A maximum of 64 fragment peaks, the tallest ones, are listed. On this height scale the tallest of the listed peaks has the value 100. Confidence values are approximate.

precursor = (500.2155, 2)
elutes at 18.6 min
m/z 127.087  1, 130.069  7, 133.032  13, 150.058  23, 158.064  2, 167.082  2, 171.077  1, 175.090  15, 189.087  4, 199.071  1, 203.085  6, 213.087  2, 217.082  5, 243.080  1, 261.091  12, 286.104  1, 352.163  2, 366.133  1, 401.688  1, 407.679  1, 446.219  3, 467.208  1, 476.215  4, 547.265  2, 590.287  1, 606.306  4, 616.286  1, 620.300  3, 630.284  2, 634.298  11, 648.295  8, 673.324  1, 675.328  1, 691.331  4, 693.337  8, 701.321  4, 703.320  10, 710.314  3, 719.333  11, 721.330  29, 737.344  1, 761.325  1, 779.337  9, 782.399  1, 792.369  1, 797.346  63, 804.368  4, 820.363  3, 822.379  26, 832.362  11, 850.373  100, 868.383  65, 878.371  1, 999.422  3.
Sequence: MASRTSSEM
Est. probability: 0.99
Modified residues: none
Formula: C37H66N12O16S2
Monoisotopic mass: 998.4161 Da
Matched intensity: 83%
Cleavages seen: 8 of 8
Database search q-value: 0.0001
Taxon: Homo sapiens
Observed mass: 998.416 Da
Residues whose order the peaks leave open: none
Marked peaks:
150.058,y1
171.077,int. TS-H2O
175.090,a2
189.087,int. TS
199.071,int. SE-H2O
203.085,b2
217.082,int. SE
261.091,y2-H2O
352.163,b7-H2O²⁺
366.133,y3
446.219,b4
547.265,b5
606.306,a6
616.286,b6-H2O
634.298,b6
693.337,a7
703.320,b7-H2O
710.314,y6
721.330,b7
779.337,y7-H2O
797.346,y7
822.379,a8
832.362,b8-H2O
850.373,b8
868.383,y8
999.422,parent

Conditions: organism=Homo sapiens. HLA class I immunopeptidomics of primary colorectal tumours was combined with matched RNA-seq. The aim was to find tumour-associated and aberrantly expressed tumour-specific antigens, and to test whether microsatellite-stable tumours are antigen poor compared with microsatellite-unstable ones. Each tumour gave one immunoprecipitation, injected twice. Experimental condition: material: primary tumor tissue (sigmoid colon); clinical group: colon adenocarcinoma; extract: HLA class I peptides (W6/32 immunoprecipitation). Take into account that no protease digestion was applied to these peptides. Instrument of acquisition: Orbitrap Ascend.